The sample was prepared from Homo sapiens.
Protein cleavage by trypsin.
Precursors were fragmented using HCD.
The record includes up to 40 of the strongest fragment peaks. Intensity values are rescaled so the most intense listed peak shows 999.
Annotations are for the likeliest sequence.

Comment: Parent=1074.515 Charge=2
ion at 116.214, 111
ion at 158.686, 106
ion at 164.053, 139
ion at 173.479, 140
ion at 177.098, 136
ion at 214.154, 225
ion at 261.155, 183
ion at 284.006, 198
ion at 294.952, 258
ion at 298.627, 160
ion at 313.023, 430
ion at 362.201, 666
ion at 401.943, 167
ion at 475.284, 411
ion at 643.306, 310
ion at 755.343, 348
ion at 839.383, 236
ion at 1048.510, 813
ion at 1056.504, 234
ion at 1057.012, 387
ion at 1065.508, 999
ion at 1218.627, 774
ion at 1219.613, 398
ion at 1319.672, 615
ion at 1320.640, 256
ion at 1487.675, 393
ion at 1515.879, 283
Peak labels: 261.16 -> y2 +NK; 362.20 -> y3 +T; 475.28 -> y4 +L; 1048.51 -> y9; 1218.63 -> y11 +GI; 1319.67 -> y12 +T; 214.15 -> a2; 1065.51 -> precursor-H2O^2
Peptide call: QLSEEQNTGISQ[Deamidated]DEILTNK (prob. 90%)
Modified residues: deamidation on Q12 | Molecular formula: C88H146N24O38 | Calculated monoisotopic mass: 2147.0230 Da | Backbone bonds with an ion: 6 of 18 | Neutral mass: 2147.015 Da | Residues the ladder does not order: Q1-N7, G9-I10, S11-I15, N18-K19